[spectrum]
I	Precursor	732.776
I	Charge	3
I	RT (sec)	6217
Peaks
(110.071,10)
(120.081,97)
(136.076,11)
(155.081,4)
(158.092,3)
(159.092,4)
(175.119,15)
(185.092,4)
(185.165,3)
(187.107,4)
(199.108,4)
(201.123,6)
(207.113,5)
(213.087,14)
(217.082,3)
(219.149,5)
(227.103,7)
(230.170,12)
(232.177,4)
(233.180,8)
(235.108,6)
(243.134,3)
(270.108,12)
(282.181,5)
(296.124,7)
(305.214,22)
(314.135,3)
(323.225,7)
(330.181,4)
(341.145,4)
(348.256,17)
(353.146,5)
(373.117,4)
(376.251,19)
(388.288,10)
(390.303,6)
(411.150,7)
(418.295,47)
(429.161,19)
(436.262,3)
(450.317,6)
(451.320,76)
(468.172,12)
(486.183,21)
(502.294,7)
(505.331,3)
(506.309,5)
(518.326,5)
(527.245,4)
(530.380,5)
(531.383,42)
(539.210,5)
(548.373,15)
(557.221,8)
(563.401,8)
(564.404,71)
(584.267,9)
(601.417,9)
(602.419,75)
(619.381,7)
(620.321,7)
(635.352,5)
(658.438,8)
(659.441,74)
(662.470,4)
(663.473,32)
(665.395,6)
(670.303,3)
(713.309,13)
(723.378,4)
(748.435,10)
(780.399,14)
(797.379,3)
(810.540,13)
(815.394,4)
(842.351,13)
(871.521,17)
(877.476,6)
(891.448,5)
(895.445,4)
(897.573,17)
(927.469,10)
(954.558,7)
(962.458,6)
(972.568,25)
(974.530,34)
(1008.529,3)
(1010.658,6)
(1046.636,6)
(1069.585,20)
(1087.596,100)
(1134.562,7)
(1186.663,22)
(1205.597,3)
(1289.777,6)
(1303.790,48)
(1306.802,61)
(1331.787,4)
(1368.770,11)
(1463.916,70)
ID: [+304.2071]-LLAGPDTDVLSFVLK[+304.2071] (prob. 99%)
Modified residues: a TMTpro tag on the N-terminus and a TMTpro tag on K15
Formula: C90[13C]14H172N18[15N]4O28
Share of listed intensity explained: 56%
Bonds covered: 13 of 14
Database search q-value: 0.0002
Protein: Ras association domain-containing protein 5 (Rassf5, O35141)
Species: Rattus norvegicus
Peak assignments: y1 at 451.32 | y2 at 564.40 | y3 at 663.47 | y4 at 810.54 | y5 at 897.57 | y6 at 1010.66 | b1 at 418.30 | b2 at 531.38 | b3 at 602.42 | b4 at 659.44 | b6 at 871.52 | b7 at 972.57 | b8 at 1087.60 | b9 at 1186.66 | b7-18 at 954.56 | b8-18 at 1069.59 | b11-18 at 1368.77 | a1 at 390.30 | int GP at 155.08 | int PD-28 at 185.09 | int LS at 201.12 | int SF-28 at 207.11 | int PD at 213.09 | int DT at 217.08 | int SF at 235.11 | int GPD at 270.11 | int PDT-18 at 296.12 | int PDT at 314.14 | int AGPD at 341.15 | int PDTD at 429.16 | F immonium at 120.08 | cleaved tag at 305.21

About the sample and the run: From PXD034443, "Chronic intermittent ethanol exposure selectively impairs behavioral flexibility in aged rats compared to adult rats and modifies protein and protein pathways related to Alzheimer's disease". Sample: Rattus norvegicus. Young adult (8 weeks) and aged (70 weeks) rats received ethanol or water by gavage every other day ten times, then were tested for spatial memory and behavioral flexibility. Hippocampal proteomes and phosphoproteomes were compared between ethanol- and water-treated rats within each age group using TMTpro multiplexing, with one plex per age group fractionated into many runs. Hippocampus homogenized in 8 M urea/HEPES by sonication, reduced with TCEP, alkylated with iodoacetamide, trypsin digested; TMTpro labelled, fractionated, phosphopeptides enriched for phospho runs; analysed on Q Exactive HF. Recorded for this sample: material: hippocampus; time: aged (70 weeks old at start); tmt mix: ethanol gavage and water gavage rats; fraction: 16. The protein sample was treated with trypsin for digestion. The spectra were recorded on Q Exactive HF.